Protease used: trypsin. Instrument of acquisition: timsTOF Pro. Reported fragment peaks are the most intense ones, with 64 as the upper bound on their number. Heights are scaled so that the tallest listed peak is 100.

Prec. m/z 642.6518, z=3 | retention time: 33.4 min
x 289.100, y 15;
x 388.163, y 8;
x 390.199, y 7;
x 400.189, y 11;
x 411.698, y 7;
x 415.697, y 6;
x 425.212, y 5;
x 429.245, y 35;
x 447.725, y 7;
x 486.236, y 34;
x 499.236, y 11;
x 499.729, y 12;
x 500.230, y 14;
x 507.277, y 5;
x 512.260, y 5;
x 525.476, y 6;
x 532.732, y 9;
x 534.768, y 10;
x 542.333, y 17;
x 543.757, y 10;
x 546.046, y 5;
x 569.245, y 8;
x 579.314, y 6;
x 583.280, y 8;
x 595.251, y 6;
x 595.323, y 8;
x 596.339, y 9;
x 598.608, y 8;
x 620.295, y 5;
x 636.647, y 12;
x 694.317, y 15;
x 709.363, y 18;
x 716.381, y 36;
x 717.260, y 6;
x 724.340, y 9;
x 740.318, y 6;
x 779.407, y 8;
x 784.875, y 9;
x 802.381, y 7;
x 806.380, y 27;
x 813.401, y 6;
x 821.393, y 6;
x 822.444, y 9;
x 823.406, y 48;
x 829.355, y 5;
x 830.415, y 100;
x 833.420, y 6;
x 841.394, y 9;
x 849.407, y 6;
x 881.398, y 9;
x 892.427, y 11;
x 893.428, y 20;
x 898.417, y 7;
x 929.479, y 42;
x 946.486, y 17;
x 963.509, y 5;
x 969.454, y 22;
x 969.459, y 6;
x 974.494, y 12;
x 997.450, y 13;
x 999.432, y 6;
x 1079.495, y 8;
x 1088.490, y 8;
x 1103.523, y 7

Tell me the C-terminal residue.
K, that is, lysine.

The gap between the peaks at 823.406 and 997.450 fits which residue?
The spacing of 174.044 matches cysteine (C) with propionamide, whose residue mass is 174.046.

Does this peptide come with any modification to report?
Yes. Modification entry: propionamide on C9 and propionamide on C12.

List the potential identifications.
#1 AVSHSLNNC[+71.0371]VNC[+71.0371]LPGQK	99%

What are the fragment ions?
388.163 -> int(NC[+71.0371]V); 425.212 -> int(SHSL); 429.245 -> y4; 499.236 -> b9++; 542.333 -> y5; 543.757 -> y9-NH3++; 595.323 -> b6; 636.647 -> p-H2O+++; 709.363 -> b7; 716.381 -> y6; 806.380 -> b8-NH3; 813.401 -> y7-NH3; 823.406 -> b8; 830.415 -> y7; 881.398 -> b16-H2O++; 929.479 -> y8; 969.459 -> a9; 997.450 -> b9; 1079.495 -> b10-NH3; 1103.523 -> y9

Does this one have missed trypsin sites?
No site was missed.

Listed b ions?
b6, b7, b8 and b9.

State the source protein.
Talin-2 (TLN2, Q9Y4G6), residues 1193 to 1209.